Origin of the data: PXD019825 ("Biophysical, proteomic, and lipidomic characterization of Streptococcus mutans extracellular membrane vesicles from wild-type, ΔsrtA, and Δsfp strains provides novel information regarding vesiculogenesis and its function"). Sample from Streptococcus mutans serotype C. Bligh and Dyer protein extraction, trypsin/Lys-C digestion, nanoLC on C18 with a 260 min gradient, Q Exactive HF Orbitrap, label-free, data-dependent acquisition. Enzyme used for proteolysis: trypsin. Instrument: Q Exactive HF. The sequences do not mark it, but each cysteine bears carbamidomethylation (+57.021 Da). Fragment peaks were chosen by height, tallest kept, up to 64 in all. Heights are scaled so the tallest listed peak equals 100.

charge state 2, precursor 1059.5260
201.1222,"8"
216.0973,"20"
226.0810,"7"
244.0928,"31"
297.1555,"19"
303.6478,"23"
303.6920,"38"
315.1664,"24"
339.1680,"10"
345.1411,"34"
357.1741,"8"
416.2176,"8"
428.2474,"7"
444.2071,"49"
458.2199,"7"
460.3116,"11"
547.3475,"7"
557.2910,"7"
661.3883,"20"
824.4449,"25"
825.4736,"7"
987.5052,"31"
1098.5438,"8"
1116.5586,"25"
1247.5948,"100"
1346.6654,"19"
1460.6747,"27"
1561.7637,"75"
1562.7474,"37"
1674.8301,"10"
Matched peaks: 201.1222 (b(2)); 216.0973 (internal TN); 226.0810 (internal NE-H2O); 244.0928 (internal NE); 297.1555 (b(3)-H2O); 315.1664 (b(3)); 339.1680 (internal NEI-H2O); 345.1411 (internal TNE); 357.1741 (internal NEI); 428.2474 (internal ITNV); 444.2071 (b(4)); 458.2199 (internal TNEI); 460.3116 (y(4)); 547.3475 (y(5)); 557.2910 (b(5)); 661.3883 (y(6)); 824.4449 (y(7)); 987.5052 (y(8)); 1098.5438 (y(9)-H2O); 1116.5586 (y(9)); 1247.5948 (y(10)); 1346.6654 (y(11)); 1561.7637 (y(13)); 1674.8301 (y(14))
Putative peptide: VTNEITNVMEYYNSSLIK
Confidence: 0.99
PTMs: none
Elemental formula: C93H148N22O32S
Calculated monoisotopic mass: 2117.0351 Da
Share of listed intensity explained: 80%
Backbone bonds with an ion: 12 of 17
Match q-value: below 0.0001
From protein: Phosphoenolpyruvate carboxylase (ppc, Q8DV10)
Position in protein: 198-215
Neutral mass: 2117.037 Da
Stretches of unproven order: V1-T2, T6-N7, S15-K18